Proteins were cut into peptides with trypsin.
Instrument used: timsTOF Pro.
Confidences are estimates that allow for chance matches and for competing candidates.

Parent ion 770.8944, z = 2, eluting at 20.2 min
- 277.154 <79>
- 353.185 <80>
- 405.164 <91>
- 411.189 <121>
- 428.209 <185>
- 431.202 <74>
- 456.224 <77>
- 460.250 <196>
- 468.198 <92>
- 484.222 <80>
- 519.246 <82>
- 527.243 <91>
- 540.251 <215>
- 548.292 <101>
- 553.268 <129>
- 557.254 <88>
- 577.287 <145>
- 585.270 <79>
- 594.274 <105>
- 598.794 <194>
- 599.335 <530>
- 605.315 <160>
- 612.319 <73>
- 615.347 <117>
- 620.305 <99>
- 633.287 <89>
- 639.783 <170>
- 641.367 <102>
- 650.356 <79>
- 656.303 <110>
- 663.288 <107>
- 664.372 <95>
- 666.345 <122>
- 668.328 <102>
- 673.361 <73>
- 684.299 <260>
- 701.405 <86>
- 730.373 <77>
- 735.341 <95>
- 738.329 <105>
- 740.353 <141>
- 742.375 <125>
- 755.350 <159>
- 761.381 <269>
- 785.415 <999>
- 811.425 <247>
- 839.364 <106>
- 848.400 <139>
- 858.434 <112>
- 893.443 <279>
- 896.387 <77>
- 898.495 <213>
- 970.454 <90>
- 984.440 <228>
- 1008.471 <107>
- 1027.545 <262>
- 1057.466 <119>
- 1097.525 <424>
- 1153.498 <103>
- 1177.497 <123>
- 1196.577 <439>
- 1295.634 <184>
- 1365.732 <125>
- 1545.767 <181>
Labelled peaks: b12 (1196.577), b11 (1097.525), b8 (811.425), b4 (428.209), b13 (1295.634), b7-NH3 (666.345), b4-NH3 (411.189), y8 (858.434), y7 (730.373), y6 (673.361)
Leading candidate: LNEALAAQGDNVVIN
Estimated confidence: secure, 99%
PTMs: none; Theoretical neutral mass: 1539.7893 Da; Mass error: -9.8 ppm; Intensity explained: 19%; Bonds covered: 7 of 14; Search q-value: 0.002; Observed mass: 1539.774 Da; Peptide ends: one end was not made by the enzyme